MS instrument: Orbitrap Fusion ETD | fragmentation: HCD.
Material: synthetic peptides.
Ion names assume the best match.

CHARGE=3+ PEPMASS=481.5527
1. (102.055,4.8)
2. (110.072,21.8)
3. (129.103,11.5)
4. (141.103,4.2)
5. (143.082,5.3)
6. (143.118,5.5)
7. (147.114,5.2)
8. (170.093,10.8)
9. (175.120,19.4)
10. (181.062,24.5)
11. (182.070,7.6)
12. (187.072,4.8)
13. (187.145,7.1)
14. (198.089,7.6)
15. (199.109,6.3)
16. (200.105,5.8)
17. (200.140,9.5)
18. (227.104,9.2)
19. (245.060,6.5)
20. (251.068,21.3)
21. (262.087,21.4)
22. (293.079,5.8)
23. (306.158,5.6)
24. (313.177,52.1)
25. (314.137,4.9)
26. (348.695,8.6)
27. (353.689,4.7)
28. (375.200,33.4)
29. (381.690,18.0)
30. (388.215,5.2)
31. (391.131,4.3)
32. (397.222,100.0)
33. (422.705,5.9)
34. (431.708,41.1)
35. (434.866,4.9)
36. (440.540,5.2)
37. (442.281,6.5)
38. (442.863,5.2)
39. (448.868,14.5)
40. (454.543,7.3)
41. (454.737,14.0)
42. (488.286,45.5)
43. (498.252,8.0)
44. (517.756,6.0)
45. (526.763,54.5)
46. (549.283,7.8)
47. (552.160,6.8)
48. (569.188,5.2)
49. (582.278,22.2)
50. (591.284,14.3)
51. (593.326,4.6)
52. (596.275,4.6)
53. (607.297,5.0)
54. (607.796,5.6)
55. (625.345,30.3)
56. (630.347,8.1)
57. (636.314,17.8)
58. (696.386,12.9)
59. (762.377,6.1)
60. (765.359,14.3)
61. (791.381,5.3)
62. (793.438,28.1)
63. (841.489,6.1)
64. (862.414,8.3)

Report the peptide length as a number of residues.
Peptide length = 13 residues.

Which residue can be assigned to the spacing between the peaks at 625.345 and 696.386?
The step is 71.041; alanine (A) has residue mass 71.037 and matches it.

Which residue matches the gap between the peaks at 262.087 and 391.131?
Gap 129.044: glutamate (E), residue mass 129.043.

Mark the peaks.
m/z 397.22: y7^2
m/z 526.76: y10^2
m/z 313.18: y5^2
m/z 488.29: y4
m/z 375.20: y3
m/z 625.35: y5
m/z 793.44: y7
m/z 582.28: y11-H2O^2
m/z 110.07: Imm-H
m/z 262.09: b2
m/z 175.12: y1
m/z 591.28: y11^2
m/z 454.74: y8^2
m/z 696.39: y6
m/z 348.70: y6^2
m/z 498.25: y9^2
m/z 198.09: b2-CH4SO
m/z 245.06: b2-NH3
m/z 517.76: y10-H2O^2
m/z 306.16: internal-PAH
m/z 388.22: y7-H2O^2
m/z 102.06: Imm-E
m/z 187.07: internal-EG
m/z 391.13: b3

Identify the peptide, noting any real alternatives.
- NM[+15.9949]EGSDPAHIAER (99%)